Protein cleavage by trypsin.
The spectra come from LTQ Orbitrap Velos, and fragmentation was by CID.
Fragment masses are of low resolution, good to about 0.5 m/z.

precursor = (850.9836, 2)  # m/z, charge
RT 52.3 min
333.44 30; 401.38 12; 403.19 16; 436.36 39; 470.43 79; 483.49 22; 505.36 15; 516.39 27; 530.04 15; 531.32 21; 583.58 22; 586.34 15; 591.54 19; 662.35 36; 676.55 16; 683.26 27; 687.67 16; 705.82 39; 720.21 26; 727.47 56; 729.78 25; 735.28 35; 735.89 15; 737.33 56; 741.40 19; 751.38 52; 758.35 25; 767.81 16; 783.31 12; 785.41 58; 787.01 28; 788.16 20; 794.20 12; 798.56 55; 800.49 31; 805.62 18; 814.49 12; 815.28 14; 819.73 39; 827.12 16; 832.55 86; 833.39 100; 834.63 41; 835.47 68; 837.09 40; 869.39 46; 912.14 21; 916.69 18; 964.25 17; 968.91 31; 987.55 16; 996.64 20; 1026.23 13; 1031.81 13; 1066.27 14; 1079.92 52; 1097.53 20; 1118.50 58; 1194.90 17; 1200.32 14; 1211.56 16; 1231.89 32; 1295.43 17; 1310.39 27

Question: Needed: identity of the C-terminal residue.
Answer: Leucine or isoleucine, L/I.

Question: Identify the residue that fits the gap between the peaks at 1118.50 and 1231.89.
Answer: gap=113.39; residue=leucine or isoleucine (L/I); residue mass=113.08

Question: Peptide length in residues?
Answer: Peptide length = 16 residues.

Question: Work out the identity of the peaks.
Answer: 832.55 is y7; 1031.81 is y10 +AGA; 1118.50 is y11 +S; 1231.89 is y12 +L; 583.58 is b5; 741.40 is b7 +SA; 798.56 is b8 +G; 814.49 is y7-18; 470.43 is y4 or b4

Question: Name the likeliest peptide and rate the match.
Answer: KEVLLSAGAFQSPQLL 99%

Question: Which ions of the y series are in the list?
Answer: y7, y10, y11 and y12.